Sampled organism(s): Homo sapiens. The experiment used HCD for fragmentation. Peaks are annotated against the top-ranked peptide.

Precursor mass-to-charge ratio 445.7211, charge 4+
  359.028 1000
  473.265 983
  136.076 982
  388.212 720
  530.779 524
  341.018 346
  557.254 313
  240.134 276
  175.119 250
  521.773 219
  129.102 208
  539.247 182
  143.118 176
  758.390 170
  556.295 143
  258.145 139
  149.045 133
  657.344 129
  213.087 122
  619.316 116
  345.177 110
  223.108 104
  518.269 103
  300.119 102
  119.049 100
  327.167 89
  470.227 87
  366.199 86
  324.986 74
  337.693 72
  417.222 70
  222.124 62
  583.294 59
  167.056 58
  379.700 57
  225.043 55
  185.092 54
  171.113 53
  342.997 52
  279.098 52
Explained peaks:
388.212  y7 2+
473.265  y9 2+ +GI
530.779  y10 2+ +D
258.145  b2 +KE
470.227  b4 +PD
557.254  b5 +S
556.295  y5-NH3
657.344  y6-NH3
758.390  y7-NH3
379.700  y7-NH3 2+
521.773  y10-H2O 2+
240.134  b2-H2O
539.247  b5-H2O
143.118  int(GI-CO)
171.113  int(GI)
185.092  int(PD-CO)
213.087  int(PD)
279.098  int(YD)
300.119  int(PDS)
136.076  immonium Y
Best match: KEPDSYDGITTNQRGV [probable, 90%]
Mods: none | Molecular formula: C74H118N22O29 | Monoisotopic mass: 1778.8435 Da | Precursor mass error: +6.6 ppm | Backbone bonds with an ion: 6 of 15 | Protein: Purine nucleoside phosphorylase LACC1 (LACC1, Q8IV20) | Residues: 260-275 | Measured neutral mass: 1778.855 Da | Order taken from the database: K1-E2, P3-D4, G8-I9, T10-V16